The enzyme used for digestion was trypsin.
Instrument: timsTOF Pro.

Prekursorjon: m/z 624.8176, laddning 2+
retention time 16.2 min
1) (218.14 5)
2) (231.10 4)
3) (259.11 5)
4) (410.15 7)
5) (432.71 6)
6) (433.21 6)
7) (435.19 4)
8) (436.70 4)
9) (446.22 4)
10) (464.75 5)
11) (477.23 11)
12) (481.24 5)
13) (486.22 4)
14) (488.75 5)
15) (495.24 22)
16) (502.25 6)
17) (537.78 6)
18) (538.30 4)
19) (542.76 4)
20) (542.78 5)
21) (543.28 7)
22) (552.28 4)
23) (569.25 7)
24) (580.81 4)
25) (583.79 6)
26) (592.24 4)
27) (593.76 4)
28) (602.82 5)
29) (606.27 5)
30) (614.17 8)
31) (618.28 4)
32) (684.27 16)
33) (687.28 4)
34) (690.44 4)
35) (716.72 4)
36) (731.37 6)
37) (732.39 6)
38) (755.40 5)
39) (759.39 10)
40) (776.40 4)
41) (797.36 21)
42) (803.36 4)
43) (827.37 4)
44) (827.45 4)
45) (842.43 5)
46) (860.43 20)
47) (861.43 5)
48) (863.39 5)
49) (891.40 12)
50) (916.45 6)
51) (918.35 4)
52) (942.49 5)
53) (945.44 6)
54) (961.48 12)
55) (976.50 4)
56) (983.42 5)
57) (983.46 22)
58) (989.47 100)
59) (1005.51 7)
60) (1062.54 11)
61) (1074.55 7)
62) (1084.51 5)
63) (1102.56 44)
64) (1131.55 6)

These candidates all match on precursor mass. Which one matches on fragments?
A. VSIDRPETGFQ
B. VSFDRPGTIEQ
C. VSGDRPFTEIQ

Answer: C

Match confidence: near certain, 99%
Fragment assignments: int TE 231.10; b9 2+ 495.24; b10-H2O 2+ 542.78; b10-H2O 2+ M+1 543.28; b7 759.39; b8-H2O 842.43; b8 860.43; a9 961.48; b9 989.47; y8 1005.51; y9 1062.54; b10 1102.56; y10-H2O 1131.55